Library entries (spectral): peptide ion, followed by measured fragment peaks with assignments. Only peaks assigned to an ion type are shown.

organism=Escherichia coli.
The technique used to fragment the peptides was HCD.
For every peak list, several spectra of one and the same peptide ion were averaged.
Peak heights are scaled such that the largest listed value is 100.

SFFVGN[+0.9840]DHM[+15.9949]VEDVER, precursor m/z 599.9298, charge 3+
```
120.079(54%) [immonium F]
175.117(27%) [y1]
207.110(100%) [a2]
235.105(38%) [b2]
382.171(12%) [b3]
403.226(15%) [y3]
515.731(10%) [y8++]
516.235(10%) [y8++ M+1]
573.243(26%) [y9++]
627.266(29%) [y11-CH4SO++]
630.754(13%) [y10++]
659.266(64%) [y11++]
676.804(18%) [y12-CH4SO++]
708.803(24%) [y12++]
746.358(17%) [y6]
750.336(24%) [y13-CH4SO++]
782.330(29%) [y13++]
829.404(18%) [y7-CH4SO]
1145.478(11%) [y9]
```
P(correct): 99%

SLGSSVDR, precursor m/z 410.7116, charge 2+
```
112.087(7%) [immonium R-NH3]
158.092(13%) [y1-NH3]
173.128(100%) [a2]
175.119(67%) [y1]
201.124(12%) [b2]
230.113(7%) [y4-NH3++]
273.119(7%) [y2-NH3]
476.247(7%) [y4]
563.279(9%) [y5]
602.286(8%) [y6-H2O]
620.300(78%) [y6]
```
P(correct): 99%

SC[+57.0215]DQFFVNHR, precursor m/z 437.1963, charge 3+
```
175.119(64%) [y1]
248.070(27%) [b2]
312.177(22%) [y2]
336.682(17%) [y5++]
391.160(13%) [internal-DQF]
404.123(14%) [internal-C[+57.0215]DQ]
409.198(19%) [y3-NH3]
410.218(13%) [y6++]
426.220(92%) [y3]
465.734(23%) [y7-NH3++]
491.154(13%) [b4]
525.289(100%) [y4]
531.760(14%) [y8++]
638.224(14%) [b5]
672.357(83%) [y5]
819.425(63%) [y6]
```
P(correct): 99%